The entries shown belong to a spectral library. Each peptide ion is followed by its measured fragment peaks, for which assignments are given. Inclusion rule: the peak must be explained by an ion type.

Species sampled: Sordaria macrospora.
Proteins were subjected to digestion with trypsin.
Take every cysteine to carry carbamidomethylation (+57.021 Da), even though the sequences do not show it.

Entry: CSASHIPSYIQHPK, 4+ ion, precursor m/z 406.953
{129.102, 39} [y1-H2O]
{130.086, 23} [y1-NH3]
{133.043, 18} [a1]
{136.076, 75} [immonium Y]
{147.113, 100} [y1]
{157.097, 18} [PS-CO internal]
{185.092, 21} [PS internal]
{220.077, 10} [a2]
{226.155, 14} [y2-H2O]
{235.119, 14} [HP internal]
{244.165, 62} [y2]
{266.125, 12} [QH internal]
{272.102, 15} [b5²⁺]
{379.209, 14} [IQH internal]
{381.224, 23} [y3]
{485.263, 18} [y8²⁺]
{491.269, 12} [y4-H2O]
{492.255, 24} [y4-NH3]
{509.283, 30} [y4]
{515.204, 62} [a5]
{525.187, 31} [b5-H2O]
{543.198, 64} [b5]
{622.369, 33} [y5]
{656.279, 22} [b6]
{726.356, 12} [PSYIQH internal]
{785.433, 31} [y6]
{872.463, 67} [y7]
Confidence in the match: 99%